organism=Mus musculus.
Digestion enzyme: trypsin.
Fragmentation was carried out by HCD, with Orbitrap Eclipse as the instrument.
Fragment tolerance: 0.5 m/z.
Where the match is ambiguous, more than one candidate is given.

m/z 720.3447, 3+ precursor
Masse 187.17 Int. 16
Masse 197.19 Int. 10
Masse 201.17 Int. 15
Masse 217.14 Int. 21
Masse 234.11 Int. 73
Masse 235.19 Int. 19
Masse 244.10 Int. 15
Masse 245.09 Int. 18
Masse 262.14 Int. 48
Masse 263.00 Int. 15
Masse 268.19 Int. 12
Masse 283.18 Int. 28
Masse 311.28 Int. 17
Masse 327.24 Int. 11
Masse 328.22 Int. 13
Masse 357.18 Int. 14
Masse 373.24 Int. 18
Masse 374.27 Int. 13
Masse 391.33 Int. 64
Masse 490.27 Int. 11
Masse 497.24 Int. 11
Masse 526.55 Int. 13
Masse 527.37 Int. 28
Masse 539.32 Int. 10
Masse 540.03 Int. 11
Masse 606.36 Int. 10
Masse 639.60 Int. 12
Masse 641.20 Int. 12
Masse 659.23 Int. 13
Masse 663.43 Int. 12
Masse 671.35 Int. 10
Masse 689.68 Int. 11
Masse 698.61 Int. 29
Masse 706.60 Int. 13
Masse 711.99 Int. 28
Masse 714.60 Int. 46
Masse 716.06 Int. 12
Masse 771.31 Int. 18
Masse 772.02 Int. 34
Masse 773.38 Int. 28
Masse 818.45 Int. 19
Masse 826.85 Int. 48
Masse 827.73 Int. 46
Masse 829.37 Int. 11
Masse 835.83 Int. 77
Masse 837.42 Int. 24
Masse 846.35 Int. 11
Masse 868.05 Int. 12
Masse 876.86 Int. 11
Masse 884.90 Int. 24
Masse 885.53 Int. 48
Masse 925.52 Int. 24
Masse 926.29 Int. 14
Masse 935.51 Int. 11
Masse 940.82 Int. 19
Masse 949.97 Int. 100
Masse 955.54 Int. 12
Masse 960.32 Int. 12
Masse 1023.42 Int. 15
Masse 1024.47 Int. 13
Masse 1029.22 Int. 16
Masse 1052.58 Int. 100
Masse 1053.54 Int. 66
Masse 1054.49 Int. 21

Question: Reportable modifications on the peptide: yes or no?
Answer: Affirmative: carbamidomethylation on C8 and carbamidomethylation on C12.

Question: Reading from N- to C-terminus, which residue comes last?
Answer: R (arginine).

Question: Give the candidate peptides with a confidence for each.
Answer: NFEVQDTC(+57.02)LPHC(+57.02)WVVVR - 0.99

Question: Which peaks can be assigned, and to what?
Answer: 234.11 a2; 244.10 b2-H2O; 245.09 b2-NH3; 262.14 b2; 373.24 y3; 391.33 b3; 490.27 b4; 663.43 y10++; 671.35 b11++; 714.60 parent-H2O+++; 771.31 y12++; 818.45 y6; 884.90 y14++ or b14-H2O++; 955.54 y7; 1052.58 y8; 1053.54 y8 isotope

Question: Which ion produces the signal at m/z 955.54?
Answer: That's y7 at m/z 955.54, in other words the last 7 residues (HCWVVVR), charge 1+.

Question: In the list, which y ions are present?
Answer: y3, y6, y7, y8, y10 and y12.

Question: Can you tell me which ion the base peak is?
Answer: Identity of m/z 1052.58: y8 - the last 8 residues (PHCWVVVR), charge 1+.